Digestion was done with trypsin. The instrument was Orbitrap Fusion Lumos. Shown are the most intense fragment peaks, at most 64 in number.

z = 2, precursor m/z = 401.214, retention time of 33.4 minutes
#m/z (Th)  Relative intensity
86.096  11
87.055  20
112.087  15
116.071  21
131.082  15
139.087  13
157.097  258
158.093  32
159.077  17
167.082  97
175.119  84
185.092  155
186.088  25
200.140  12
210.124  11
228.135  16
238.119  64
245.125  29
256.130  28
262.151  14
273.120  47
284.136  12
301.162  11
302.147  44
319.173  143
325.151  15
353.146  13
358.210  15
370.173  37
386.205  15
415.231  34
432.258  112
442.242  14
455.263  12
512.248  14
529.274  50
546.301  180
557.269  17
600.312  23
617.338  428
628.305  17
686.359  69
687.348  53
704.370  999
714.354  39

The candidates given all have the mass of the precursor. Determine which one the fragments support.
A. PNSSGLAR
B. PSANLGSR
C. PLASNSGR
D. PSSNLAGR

Final answer: B, PSANLGSR. Matches (b and y ions) = 2 for A, 10 for B, 3 for C and 4 for D.

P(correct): 99%
Annotated peaks: [(86.096, "imm(L/I)"), (87.055, "imm(N)"), (112.087, "imm(R-NH3)"), (131.082, "internal SA-CO"), (157.097, "a2"), (158.093, "y1-NH3"), (159.077, "internal SA"), (167.082, "b2-H2O"), (175.119, "y1"), (185.092, "b2"), (186.088, "internal AN"), (228.135, "a3"), (238.119, "b3-H2O"), (245.125, "y2-NH3"), (256.130, "b3"), (262.151, "y2"), (273.120, "internal SAN"), (301.162, "y3-H2O"), (302.147, "y3-NH3"), (319.173, "y3"), (353.146, "b4-NH3"), (370.173, "b4"), (386.205, "internal SANL"), (415.231, "y4-NH3"), (432.258, "y4"), (529.274, "y5-NH3"), (546.301, "y5"), (600.312, "y6-NH3"), (617.338, "y6"), (686.359, "y7-H2O"), (687.348, "y7-NH3"), (704.370, "y7")]